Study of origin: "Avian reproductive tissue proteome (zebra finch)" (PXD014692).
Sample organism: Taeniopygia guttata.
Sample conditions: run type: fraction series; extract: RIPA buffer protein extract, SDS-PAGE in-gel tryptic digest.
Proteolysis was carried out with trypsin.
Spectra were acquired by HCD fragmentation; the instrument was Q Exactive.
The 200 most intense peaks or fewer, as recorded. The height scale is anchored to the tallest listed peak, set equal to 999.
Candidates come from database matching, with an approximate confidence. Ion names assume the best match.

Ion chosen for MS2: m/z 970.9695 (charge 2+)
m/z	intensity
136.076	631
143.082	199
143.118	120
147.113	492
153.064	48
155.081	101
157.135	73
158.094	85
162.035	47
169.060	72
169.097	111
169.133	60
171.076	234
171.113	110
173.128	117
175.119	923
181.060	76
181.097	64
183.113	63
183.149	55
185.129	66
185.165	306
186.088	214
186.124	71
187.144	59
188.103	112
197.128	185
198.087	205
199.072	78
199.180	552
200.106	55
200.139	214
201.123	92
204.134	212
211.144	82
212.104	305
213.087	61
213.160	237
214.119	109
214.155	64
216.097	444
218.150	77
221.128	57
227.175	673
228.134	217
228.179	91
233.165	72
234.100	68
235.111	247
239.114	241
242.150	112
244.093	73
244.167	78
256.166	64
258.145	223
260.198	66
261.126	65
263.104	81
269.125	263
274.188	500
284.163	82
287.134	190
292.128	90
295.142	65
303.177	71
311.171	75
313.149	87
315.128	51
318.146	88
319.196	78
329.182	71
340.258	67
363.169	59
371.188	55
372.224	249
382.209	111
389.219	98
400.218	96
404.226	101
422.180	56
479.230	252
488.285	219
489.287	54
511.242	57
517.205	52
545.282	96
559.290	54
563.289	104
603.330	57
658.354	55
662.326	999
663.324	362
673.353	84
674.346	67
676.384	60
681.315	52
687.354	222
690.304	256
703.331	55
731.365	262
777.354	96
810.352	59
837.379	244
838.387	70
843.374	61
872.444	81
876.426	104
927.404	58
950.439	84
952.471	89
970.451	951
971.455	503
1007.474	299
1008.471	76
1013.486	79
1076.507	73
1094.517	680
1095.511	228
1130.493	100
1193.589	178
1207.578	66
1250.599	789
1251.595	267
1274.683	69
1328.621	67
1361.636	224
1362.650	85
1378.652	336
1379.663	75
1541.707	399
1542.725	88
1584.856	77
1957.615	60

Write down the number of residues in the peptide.
19 residues.

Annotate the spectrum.
175.119 -> y1; 274.188 -> y2; 389.219 -> y3; 690.304 -> y6; 837.379 -> y7; 950.439 -> y8; 1007.474 -> y9; 1094.517 -> y10; 1193.589 -> y11; 1250.599 -> y12; 1378.652 -> y13; 1541.707 -> y14; 143.082 -> b2; 287.134 -> b4; 400.218 -> b5; 563.289 -> b6; 158.094 -> y1-NH3; 1076.507 -> y10-H2O; 1361.636 -> y13-NH3; 681.315 -> y13-NH3++; 212.104 -> b3-H2O; 269.125 -> b4-H2O; 382.209 -> b5-H2O; 545.282 -> b6-H2O; 372.224 -> a5; 198.087 -> internal ASG-H2O; 216.097 -> internal ASG; 258.145 -> internal SGL; 329.182 -> internal ASGL; 136.076 -> imm. Y; 838.387 -> y7 13C; 1008.471 -> y9 13C; 1095.511 -> y10 13C; 1251.595 -> y12 13C; 1362.650 -> y13-NH3 13C; 1379.663 -> y13 13C

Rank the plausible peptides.
AASGLYQGVSGLFGEDN[+0.9840]VR
Conf.: high, 99%

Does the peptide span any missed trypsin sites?
None were missed.